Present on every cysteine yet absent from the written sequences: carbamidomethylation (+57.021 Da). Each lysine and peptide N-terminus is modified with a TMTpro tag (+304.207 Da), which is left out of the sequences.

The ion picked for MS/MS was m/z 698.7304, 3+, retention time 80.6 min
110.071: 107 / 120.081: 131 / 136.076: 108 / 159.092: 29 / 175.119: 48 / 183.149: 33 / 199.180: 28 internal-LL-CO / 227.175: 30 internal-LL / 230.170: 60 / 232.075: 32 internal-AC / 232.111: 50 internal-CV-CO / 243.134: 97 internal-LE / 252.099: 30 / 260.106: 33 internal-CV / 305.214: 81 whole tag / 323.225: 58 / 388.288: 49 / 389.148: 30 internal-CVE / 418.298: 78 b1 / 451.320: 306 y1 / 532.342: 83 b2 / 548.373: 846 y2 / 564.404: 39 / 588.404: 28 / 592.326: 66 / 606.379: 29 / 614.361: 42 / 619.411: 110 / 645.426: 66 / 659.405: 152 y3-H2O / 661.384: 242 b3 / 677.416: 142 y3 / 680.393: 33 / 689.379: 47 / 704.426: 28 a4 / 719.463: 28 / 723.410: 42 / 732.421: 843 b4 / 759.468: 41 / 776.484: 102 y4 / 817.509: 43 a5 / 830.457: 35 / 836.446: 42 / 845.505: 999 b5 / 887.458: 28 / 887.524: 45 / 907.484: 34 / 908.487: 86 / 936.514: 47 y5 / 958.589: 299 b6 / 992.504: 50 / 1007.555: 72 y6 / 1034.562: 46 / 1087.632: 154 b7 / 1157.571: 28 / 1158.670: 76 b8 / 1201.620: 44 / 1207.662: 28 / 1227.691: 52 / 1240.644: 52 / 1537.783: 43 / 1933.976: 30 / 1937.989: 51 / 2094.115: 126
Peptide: LNEALLEACVEPK (prob. 0.99)
Formula: C80[13C]14H158N18[15N]4O28S
Calculated mass: 2093.1688 Da
Matched intensity: 71%
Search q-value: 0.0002
Order not fixed by the main ion series: none

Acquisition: Sample from Rattus norvegicus. Sample details: material: hippocampus; time: young adult (8 weeks old at start); tmt mix: ethanol gavage and water gavage rats; fraction: 24. Protease for the digest: trypsin. MS instrument: Q Exactive HF.